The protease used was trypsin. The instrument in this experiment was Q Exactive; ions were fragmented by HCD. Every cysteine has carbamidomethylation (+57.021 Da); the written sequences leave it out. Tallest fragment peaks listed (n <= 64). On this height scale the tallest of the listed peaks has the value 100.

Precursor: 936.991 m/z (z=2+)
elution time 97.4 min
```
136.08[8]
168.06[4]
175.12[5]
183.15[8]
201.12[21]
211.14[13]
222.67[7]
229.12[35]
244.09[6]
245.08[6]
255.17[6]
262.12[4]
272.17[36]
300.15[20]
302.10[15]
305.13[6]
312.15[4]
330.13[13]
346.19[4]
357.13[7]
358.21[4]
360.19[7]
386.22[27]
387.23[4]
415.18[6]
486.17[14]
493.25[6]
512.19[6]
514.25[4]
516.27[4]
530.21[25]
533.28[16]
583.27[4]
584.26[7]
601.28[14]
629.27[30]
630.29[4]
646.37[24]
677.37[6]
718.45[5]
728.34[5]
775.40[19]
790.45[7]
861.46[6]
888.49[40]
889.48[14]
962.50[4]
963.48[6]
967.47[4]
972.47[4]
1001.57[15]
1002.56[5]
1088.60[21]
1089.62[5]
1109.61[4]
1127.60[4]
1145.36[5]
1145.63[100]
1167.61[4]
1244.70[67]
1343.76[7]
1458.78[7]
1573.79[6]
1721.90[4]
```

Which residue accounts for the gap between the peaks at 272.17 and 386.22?
A gap of 114.05 fits asparagine (N), residue mass 114.04.

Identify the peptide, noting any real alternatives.
DLADDVVGSILELFNPR - 99%

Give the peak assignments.
1145.63 y10; 1244.70 y11; 888.49 y7; 272.17 y2; 229.12 b2; 629.27 b6; 386.22 y3; 530.21 b5; 646.37 y5; 201.12 a2; 1088.60 y9; 300.15 b3; 775.40 y6; 533.28 y4; 1001.57 y8; 302.10 internal-ADD; 330.13 internal-DDV; 1343.76 y12; 1458.78 y13; 512.19 b5-H2O; 415.18 b4; 728.34 b7; 175.12 y1; 262.12 internal-FN; 967.47 b10-H2O

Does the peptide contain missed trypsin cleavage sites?
The peptide contains none.

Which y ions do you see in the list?
y1, y2, y3, y4, y5, y6, y7, y8, y9, y10, y11, y12 and y13.

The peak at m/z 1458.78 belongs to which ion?
m/z 1458.78 is assigned as y13, that is, the last 13 residues (DVVGSILELFNPR), charge 1+.